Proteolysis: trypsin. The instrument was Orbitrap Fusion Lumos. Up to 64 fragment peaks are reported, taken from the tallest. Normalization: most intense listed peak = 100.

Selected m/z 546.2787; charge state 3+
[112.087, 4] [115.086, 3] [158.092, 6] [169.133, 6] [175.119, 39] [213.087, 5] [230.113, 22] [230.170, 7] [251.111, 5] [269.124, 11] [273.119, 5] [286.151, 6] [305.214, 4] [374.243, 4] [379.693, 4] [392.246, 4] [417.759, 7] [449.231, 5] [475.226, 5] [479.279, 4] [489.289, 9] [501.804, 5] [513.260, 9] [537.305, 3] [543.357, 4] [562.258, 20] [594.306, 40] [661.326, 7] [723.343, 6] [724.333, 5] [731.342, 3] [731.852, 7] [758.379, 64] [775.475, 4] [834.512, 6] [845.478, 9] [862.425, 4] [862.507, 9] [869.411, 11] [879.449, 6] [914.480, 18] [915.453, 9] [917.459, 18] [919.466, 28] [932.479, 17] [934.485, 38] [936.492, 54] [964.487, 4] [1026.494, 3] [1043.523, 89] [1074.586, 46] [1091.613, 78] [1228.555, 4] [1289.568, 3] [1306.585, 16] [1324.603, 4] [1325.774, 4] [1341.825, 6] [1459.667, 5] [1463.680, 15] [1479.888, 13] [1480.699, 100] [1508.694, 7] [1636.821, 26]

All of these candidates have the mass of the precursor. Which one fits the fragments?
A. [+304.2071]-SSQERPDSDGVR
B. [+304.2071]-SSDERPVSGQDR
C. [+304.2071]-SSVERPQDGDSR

Choice B, [+304.2071]-SSDERPVSGQDR. b and y ions matched to peaks: 4 for A, 14 for B and 4 for C.

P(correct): 99%
Peak assignments: 112.087: imm R-NH3 | 158.092: y1-NH3 | 175.119: y1 | 273.119: y2-NH3 | 305.214: cleaved tag | 379.693: y7++ | 392.246: b1 | 449.231: y8-NH3++ | 475.226: y4 | 479.279: b2 | 513.260: y9-H2O++ | 562.258: y5 | 594.306: b3 | 661.326: y6 | 723.343: b4 | 731.852: b11++ | 758.379: y7 | 862.425: b5-NH3 | 879.449: b5 | 914.480: y8 | 1026.494: y9-NH3 | 1043.523: y9 | 1228.555: y11-NH3 | 1636.821: precursor